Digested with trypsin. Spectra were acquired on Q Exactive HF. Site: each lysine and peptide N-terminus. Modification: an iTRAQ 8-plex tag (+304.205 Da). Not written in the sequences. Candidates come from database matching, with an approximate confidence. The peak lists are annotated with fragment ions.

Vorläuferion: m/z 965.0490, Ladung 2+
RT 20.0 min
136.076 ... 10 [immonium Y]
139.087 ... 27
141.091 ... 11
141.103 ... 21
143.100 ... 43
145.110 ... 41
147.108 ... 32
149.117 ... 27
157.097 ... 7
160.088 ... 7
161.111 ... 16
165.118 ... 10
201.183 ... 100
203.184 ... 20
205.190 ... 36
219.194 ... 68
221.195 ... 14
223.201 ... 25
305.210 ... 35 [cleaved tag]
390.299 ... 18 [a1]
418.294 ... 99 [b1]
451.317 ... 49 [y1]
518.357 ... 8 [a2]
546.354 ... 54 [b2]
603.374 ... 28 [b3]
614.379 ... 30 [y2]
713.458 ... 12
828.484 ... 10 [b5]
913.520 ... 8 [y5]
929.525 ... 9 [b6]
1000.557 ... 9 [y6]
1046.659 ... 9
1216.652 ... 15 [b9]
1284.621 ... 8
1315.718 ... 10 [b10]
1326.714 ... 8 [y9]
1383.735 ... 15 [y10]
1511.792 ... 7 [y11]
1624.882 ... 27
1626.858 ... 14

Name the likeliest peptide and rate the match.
{"LQGPQTSAEVYK": "99%"}

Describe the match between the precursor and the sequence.
The calculated value is m/z 965.0487, and the resulting error is +0.3 ppm.